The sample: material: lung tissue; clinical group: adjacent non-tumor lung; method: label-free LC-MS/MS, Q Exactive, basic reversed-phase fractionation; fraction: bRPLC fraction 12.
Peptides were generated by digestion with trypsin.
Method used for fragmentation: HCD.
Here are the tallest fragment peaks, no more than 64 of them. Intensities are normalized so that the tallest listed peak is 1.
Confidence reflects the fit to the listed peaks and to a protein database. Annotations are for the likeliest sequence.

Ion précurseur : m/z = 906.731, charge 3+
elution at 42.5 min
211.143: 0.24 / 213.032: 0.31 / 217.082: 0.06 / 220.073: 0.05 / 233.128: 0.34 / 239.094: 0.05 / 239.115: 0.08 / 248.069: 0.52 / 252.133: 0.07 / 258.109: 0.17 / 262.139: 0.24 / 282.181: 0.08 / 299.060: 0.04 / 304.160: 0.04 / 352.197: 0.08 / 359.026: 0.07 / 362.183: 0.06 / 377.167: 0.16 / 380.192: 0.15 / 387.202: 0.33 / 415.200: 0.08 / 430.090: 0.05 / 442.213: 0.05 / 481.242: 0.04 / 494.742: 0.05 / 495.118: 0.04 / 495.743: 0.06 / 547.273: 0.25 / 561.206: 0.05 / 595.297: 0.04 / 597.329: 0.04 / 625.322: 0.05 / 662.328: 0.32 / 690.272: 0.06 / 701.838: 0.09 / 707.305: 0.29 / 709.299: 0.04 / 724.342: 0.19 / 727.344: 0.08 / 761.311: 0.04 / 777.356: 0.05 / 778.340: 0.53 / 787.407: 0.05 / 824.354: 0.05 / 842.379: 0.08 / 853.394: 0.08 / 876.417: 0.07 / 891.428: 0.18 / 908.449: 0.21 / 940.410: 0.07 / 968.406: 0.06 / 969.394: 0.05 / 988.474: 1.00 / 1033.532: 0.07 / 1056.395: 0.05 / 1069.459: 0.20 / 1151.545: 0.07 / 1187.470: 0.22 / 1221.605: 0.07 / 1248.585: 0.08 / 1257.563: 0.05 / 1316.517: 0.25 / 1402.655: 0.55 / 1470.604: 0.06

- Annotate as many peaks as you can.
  [(262.139, "y2"), (377.167, "y3"), (547.273, "y5"), (707.305, "y6"), (778.340, "y7"), (891.428, "y8"), (988.474, "y9"), (494.742, "y9(2+)"), (1151.545, "y10"), (1248.585, "y11"), (1402.655, "y13"), (701.838, "y13(2+)"), (248.069, "b2"), (1187.470, "b10"), (1316.517, "b11"), (1470.604, "b13"), (690.272, "y6-17"), (761.311, "y7-17"), (1056.395, "b9-18"), (220.073, "a2"), (211.143, "internal PI"), (217.082, "internal TD"), (239.115, "internal TH"), (252.133, "internal PGP"), (282.181, "internal PIA"), (352.197, "internal THL"), (362.183, "internal HLE-18"), (380.192, "internal HLE"), (415.200, "internal PGPY"), (442.213, "internal PIAC[Carbamidomethyl]"), (481.242, "internal THLE")]

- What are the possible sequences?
  * SC[Carbamidomethyl]TDEGWTHLEPGPYPIAC[Carbamidomethyl]GLDDK [0.99]